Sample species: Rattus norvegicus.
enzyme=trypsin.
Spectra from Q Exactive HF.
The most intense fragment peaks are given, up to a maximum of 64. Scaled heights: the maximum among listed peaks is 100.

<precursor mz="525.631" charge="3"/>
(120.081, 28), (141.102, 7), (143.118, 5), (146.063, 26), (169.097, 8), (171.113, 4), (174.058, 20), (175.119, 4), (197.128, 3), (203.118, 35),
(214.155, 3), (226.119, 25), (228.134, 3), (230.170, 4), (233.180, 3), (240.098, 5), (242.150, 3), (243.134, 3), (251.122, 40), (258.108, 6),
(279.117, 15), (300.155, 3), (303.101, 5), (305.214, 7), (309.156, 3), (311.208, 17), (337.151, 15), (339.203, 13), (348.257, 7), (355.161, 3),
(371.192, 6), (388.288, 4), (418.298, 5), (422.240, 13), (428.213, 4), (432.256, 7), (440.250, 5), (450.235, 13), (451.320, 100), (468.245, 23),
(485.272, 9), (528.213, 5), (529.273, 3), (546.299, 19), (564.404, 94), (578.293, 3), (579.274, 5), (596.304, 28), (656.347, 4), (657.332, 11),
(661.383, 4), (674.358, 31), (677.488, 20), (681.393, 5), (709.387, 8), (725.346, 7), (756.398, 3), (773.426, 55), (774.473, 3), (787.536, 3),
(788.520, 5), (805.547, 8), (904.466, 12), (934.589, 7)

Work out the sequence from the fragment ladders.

Precursor: m/z 525.631; charge: 3+; neutral mass: 1573.871 Da.

y ladder, starting at 19.018 for water plus a proton, read from the C-terminus:
y1 451.320: +432.302 = K(+304.21)
y2 564.404: +113.084 = L/I
y3 677.488: +113.084 = L/I
y4 805.547: +128.059 = Q
y5 934.589: +129.042 = E
Between the last y ion and the whole peptide (MH+): 640.29 = a gap (residues unknown)

We read the b series from the N-terminus, starting from a proton (1.007):
b1 174.058: +173.051 = M with the terminal +42.01
b2 303.101: +129.043 = E
b? 528.213: +225.112 = possibly P + Q

From b 528.213, y 934.589 and the neutral mass: 113.08 = L/I

What the steps support is [+42.0106]-ME(225.112 Da)LEQLLK[+304.2071]; they leave the rest open. Read L as L or I.

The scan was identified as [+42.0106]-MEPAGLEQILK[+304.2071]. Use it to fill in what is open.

The gap of 225.112 is PAG, calculated 225.111.
The whole peptide comes to 1573.871 Da, against 1573.871 measured.

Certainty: confident, 99%
Interpreted peaks:
146.063	a1+
174.058	b1+
226.119	int(PAG)
242.150	int(AGL)
300.155	int(GLE)
303.101	b2+
305.214	whole tag
339.203	int(PAGL)
355.161	int(EPAG)
371.192	int(LEQ)
428.213	int(GLEQ)
451.320	y1+
468.245	int(PAGLE)
528.213	b5+
564.404	y2+
596.304	int(PAGLEQ)
677.488	y3+
787.536	y4-H2O+
788.520	y4-NH3+
805.547	y4+
934.589	y5+